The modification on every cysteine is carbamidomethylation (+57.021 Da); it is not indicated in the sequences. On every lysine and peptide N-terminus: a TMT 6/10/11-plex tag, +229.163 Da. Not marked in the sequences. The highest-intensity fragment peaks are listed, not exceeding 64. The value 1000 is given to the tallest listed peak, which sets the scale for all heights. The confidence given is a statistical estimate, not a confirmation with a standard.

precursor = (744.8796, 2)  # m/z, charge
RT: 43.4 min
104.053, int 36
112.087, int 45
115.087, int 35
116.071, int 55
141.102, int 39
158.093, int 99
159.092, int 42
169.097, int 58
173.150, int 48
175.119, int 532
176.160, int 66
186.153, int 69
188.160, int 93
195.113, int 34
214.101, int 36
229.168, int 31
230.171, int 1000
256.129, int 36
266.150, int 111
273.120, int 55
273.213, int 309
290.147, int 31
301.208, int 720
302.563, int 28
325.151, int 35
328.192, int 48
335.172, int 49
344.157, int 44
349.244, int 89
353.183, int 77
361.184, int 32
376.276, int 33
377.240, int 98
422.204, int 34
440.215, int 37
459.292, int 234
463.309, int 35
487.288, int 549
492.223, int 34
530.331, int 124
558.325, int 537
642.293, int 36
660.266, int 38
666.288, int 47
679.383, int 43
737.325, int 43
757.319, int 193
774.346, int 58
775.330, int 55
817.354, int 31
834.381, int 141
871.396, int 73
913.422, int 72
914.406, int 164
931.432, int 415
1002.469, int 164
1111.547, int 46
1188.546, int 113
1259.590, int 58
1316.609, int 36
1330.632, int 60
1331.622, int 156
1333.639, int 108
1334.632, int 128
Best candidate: AWAPPASSMADR (almost certain)
Precursor error: +3.5 ppm
Share of listed intensity explained: 75%
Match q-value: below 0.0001
Protein's organism: Mus musculus
Observed mass: 1487.745 Da
Order not fixed by the main ion series: none
Fragment assignments: imm(M) at 104.053, imm(R-NH3) at 112.087, internal-AP-CO at 141.102, y1-NH3+ at 158.093, imm(W) at 159.092, internal-AP at 169.097, y1+ at 175.119, internal-PP at 195.113, cleaved tag at 230.171, internal-PAS at 256.129, internal-APP at 266.150, y2-NH3+ at 273.120, a1+ at 273.213, y2+ at 290.147, b1+ at 301.208, y3-NH3+ at 344.157, internal-PPAS at 353.183, y3+ at 361.184, internal-PPASS at 440.215, a2+ at 459.292, b2+ at 487.288, y4+ at 492.223, a3+ at 530.331, b3+ at 558.325, y6+ at 666.288, y7+ at 737.325, y8-NH3+ at 817.354, y8+ at 834.381, y9-H2O+ at 913.422, y9-NH3+ at 914.406, y9+ at 931.432, y10+ at 1002.469, y11+ at 1188.546

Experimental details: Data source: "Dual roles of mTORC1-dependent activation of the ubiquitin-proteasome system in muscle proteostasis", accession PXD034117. The sample material stems from Mus musculus. Sample details: material: skeletal muscle. Proteolysis was carried out with trypsin. Source instrument: Q Exactive HF.